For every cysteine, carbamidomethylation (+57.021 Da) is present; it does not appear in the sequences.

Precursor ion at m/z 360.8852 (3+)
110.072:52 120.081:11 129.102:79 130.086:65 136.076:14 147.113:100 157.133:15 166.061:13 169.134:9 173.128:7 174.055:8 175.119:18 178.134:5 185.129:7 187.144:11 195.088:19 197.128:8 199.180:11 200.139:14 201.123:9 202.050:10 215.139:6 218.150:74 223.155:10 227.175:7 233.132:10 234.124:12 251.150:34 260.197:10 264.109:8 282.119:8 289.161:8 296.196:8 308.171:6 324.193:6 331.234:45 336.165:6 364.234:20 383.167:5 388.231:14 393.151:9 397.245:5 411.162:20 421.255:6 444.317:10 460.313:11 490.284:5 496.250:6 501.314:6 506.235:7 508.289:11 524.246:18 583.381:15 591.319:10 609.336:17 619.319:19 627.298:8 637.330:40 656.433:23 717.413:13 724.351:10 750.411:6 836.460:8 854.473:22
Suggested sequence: LLHGSEILAK [confident]
Formula: C49H85N13O14
Calculated mass: 1079.6339 Da
Bonds covered: 8 of 9
Precursor neutral mass: 1079.634 Da
Annotated peaks:
110.072 Imm-H
129.102 y(1)-H2O
130.086 y(1)-NH3
147.113 y(1)
157.133 LA-CO internal
185.129 LA internal
195.088 HG internal
199.180 a(2)
200.139 y(2)-H2O
201.123 y(2)-NH3
218.150 y(2)
223.155 LH-CO internal
227.175 b(2)
251.150 LH internal
264.109 HGS-H2O internal
282.119 HGS internal
308.171 LHG internal
331.234 y(3)
364.234 b(3)
411.162 HGSE internal
421.255 b(4)
444.317 y(4)
508.289 b(5)
609.336 a(6)
619.319 b(6)-H2O
637.330 b(6)
717.413 y(7)
750.411 b(7)
836.460 y(8)-H2O
854.473 y(8)

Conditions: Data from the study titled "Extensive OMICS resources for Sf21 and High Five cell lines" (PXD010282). Species in the dataset: Spodoptera frugiperda and Trichoplusia ni. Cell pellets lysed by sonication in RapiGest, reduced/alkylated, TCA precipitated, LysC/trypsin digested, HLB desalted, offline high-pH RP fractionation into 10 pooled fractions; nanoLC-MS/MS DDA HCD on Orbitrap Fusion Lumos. The sample: strain: Sf21; material: cells; extract: tryptic peptides, high pH reversed-phase prefractionated; method: MaxQuant Andromeda peak list, HCD FTMS. The peptides result from digestion with trypsin. Note that fragments of known charge are reported as if singly charged.